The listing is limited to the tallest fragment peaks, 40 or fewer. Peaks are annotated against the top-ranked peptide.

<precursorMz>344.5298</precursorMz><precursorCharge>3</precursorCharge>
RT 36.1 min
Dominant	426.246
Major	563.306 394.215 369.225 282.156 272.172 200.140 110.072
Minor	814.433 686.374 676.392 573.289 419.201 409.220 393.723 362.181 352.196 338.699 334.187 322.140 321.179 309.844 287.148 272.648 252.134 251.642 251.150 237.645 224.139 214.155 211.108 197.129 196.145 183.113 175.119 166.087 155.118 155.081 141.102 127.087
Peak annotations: y1+ +R = 175.12 | y2+ +P = 272.17 | y3+ +P = 369.23 | y4+ +G = 426.25 | y5+ +H = 563.31 | y5++ = 282.16 | y6+ +L = 676.39 | y6++ = 338.70 | y3-NH3+ = 352.20 | y4-NH3+ = 409.22 | y7-NH3++ = 394.22 | b2-NH3+ = 211.11 | a2+ = 200.14 | internal GP-CO = 127.09 | internal GP = 155.08 | internal LH = 251.15 | internal GPP = 252.13 | immonium H = 110.07
Peptide call: NIQLHGPPR - 0.99
PTMs: none; Monoisotopic mass: 1030.5672 Da; Intensity explained: 69%; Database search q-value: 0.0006; Protein: Basigin (BSG, P35613); Position in protein: 214-222; Order taken from the database: N1-Q3

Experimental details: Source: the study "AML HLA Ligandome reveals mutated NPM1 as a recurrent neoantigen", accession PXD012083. The sample was taken from Homo sapiens. Sample conditions: clinical group: acute myeloid leukemia; extract: HLA-bound peptides (immunoprecipitation). The analysis was done without digesting the sample with a protease. Spectra were acquired by HCD fragmentation.